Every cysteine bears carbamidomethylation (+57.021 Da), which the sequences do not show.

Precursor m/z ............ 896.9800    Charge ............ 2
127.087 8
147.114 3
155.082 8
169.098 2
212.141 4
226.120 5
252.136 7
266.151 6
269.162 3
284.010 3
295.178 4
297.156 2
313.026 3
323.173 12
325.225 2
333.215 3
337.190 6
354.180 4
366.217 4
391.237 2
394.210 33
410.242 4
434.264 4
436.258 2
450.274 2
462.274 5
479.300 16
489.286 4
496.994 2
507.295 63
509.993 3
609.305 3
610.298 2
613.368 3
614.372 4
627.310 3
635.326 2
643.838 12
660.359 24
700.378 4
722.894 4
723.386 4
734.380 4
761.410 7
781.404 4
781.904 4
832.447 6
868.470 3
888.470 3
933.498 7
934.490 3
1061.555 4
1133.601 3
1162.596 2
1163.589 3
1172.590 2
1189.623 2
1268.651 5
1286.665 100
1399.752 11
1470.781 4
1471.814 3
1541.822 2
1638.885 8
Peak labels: a2 = 127.087, y1 = 147.114, b2 = 155.082, internal PA = 169.098, internal PQ = 226.120, b3 = 252.136, internal PPA = 266.151, a4 = 295.178, b4 = 323.173, y3 = 333.215, internal PPAA = 337.190, internal PQQ = 354.180, a5 = 366.217, b5 = 394.210, internal ALPQ = 410.242, y4 = 434.264, internal PPAAL = 450.274, a6 = 479.300, b6-H2O = 489.286, b6 = 507.295, internal PQQTAT = 627.310, y12-NH3++ = 635.326, y12++ = 643.838, y6 = 660.359, y13++ = 700.378, y7 = 761.410, y8 = 832.447, y17++ = 868.470, p-NH3++ = 888.470, y9 = 933.498, y10 = 1061.555, b12 = 1133.601, y11-NH3 = 1172.590, y11 = 1189.623, y12-H2O = 1268.651, y12 = 1286.665, y13 = 1399.752, y14 = 1470.781, y15 = 1541.822, y16 = 1638.885
Candidate sequences: {"GPPAALPQQTATPETSVK": "confident, 99%"}
Modifications: none | Theoretical neutral mass: 1791.9367 Da | Cleavages seen: 15 of 17 | Protein's organism: Homo sapiens | Precursor neutral mass: 1791.945 Da | Order not fixed by the main ion series: P13-E14, S16-V17

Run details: Sample origin: Homo sapiens. Fragmentation by HCD.